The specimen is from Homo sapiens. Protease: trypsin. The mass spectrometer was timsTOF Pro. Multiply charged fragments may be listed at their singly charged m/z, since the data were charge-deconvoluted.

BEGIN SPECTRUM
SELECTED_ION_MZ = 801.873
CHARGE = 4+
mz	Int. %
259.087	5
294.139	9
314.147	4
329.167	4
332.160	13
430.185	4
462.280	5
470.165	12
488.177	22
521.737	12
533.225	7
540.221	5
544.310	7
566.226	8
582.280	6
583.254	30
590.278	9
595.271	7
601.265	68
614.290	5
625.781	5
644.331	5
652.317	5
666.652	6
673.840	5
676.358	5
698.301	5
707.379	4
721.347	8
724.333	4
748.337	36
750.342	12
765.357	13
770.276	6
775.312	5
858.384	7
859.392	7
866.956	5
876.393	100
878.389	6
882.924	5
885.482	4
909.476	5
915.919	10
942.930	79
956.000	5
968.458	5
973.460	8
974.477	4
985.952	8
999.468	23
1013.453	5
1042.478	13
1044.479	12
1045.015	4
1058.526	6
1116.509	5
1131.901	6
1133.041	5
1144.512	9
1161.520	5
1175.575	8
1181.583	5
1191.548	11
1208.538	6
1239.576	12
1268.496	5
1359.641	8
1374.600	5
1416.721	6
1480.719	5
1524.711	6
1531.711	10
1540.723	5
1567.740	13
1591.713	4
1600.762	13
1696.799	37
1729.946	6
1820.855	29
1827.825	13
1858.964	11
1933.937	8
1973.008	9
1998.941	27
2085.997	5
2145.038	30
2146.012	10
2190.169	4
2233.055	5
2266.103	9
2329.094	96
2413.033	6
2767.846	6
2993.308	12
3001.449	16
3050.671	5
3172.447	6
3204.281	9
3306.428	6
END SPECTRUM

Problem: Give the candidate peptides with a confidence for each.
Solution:
- C[Carbamidomethyl]PETLFQPSFIGMESAGIHETTYNSIM[Oxidation]K: very strong, 99%

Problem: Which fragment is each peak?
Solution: 876.393 b7 | 2329.094 y21 | 942.930 y17 2+ | 601.265 b5 | 1696.799 y15 | 748.337 b6 | 583.254 b5-H2O | 2145.038 y19 | 1820.855 y17-CH4SO | 999.468 y18 2+ | 488.177 b4 | 1567.740 y14 | 332.160 PSF internal | 1042.478 b9-H2O | 1827.825 y16 | 470.165 b4-H2O | 1239.576 y10 | 973.460 b8 | 1175.575 y10-CH4SO | 1933.937 y18-CH4SO | 1359.641 b12-H2O | 544.310 y5-CH4SO | 859.392 b7-H2O M+1 | 858.384 b7-H2O | 1208.538 b22-H2O 2+ | 1416.721 y13-CH4SO | 666.652 y18 3+ | 1116.509 b20 2+ | 1480.719 y13 | 909.476 y8-CH4SO | 707.379 y6-CH4SO